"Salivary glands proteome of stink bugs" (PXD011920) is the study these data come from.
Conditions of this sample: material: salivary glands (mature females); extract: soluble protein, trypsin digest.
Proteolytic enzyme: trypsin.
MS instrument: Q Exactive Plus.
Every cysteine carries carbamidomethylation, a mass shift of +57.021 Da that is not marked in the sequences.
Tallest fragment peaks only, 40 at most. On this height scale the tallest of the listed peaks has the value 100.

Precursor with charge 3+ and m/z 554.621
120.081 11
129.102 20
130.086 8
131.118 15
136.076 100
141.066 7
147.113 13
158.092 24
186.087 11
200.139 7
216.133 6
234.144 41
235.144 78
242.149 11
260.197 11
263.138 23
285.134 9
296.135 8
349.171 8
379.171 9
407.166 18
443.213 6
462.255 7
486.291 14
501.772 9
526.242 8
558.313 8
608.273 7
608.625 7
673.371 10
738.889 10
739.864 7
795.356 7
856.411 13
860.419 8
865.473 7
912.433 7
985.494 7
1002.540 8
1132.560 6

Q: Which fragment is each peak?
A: 147.113 is y1 +K; 260.197 is y2 +L; 486.291 is y4 +PE; 865.473 is y7 +ELH; 1002.540 is y8 +H; 501.772 is y8²⁺; 558.313 is y9²⁺ +L; 673.371 is y11²⁺ +MV; 738.889 is y12²⁺ +M; 186.087 is b2 +NA; 129.102 is y1-H2O; 130.086 is y1-NH3; 158.092 is a2

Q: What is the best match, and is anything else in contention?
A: NAMMVLHELHPELK (0.99)

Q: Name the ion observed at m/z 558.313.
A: The annotation at m/z 558.313 is y9²⁺, which stands for the last 9 residues (LHELHPELK), charge 2+.